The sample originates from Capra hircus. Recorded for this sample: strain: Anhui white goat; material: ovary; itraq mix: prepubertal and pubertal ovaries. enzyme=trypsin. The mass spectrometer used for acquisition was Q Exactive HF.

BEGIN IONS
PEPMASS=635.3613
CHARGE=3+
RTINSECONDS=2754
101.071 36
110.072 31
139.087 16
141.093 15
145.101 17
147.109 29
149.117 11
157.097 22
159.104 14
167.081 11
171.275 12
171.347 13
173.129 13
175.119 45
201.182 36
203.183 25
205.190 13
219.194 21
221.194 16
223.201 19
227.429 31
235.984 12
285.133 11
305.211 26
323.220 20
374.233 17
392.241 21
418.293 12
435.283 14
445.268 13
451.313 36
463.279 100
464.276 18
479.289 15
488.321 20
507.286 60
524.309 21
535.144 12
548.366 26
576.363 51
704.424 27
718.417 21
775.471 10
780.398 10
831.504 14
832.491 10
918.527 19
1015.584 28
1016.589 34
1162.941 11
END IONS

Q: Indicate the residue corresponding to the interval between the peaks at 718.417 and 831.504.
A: Spacing 113.087 -> leucine or isoleucine (L/I), residue mass 113.084.

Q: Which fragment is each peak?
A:
  463.279 b2
  576.363 b3
  175.119 y1
  101.071 immonium Q
  1016.589 y9 M+1
  1015.584 y9
  704.424 b4
  548.366 a3
  305.211 whole tag
  718.417 y6
  392.241 b1
  488.321 y4
  918.527 y8
  831.504 y7
  435.283 a2
  445.268 b2-H2O
  775.471 b5

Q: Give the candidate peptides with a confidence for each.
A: [iTRAQ8plex]-SALQANPSLTELSLR [near certain]

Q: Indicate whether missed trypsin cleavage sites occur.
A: None were missed.

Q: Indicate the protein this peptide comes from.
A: Ribonuclease inhibitor (A0A8C2S359), residues 238 to 252 (other genes whose proteins hold it: 5).

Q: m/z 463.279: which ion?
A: The peak at m/z 463.279 belongs to b2, i.e. the first 2 residues (SA), charge 1+.

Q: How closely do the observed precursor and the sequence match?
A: Using the theoretical m/z of 635.3633, one obtains an error of -3.2 ppm.